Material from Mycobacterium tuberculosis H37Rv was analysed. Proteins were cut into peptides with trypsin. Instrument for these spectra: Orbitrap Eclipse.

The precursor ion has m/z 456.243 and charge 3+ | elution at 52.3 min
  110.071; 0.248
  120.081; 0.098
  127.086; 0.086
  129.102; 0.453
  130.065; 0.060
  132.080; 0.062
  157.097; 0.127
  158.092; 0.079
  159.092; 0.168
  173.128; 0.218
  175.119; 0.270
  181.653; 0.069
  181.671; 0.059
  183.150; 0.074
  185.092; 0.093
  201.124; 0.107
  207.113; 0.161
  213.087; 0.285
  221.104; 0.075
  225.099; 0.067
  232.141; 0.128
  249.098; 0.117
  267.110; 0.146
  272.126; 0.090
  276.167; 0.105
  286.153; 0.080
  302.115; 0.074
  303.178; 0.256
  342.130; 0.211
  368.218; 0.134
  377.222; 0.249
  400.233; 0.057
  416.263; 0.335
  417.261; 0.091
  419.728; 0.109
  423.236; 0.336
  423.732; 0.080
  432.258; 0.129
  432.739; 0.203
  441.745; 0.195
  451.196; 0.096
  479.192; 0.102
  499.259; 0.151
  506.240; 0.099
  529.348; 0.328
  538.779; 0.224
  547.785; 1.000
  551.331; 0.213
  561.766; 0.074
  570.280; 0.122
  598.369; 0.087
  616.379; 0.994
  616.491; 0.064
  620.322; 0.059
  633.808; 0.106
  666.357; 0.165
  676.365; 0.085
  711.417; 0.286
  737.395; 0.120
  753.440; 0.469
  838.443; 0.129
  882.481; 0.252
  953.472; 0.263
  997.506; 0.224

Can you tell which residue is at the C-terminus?
Residue: arginine (R).

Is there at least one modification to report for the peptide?
The answer is no.

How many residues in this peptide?
11 residues.

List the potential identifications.
1) KVWDTADKFTR | 0.99

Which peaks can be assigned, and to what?
175.119 -> y1, 276.167 -> y2, 423.236 -> y3, 551.331 -> y4, 666.357 -> y5, 737.395 -> y6, 838.443 -> y7, 419.728 -> y7++, 953.472 -> y8, 570.280 -> y9++, 158.092 -> y1-NH3, 561.766 -> y9-NH3++, 120.081 -> imm F, 159.092 -> imm W
Probable second peptide in the scan: VGDPDEHSLLAGR (3+), giving 157.097 -> b2, 232.141 -> y2, 272.126 -> b3, 303.178 -> y3, 416.263 -> y4, 529.348 -> y5, 616.379 -> y6, 753.440 -> y7, 882.481 -> y8, 997.506 -> y9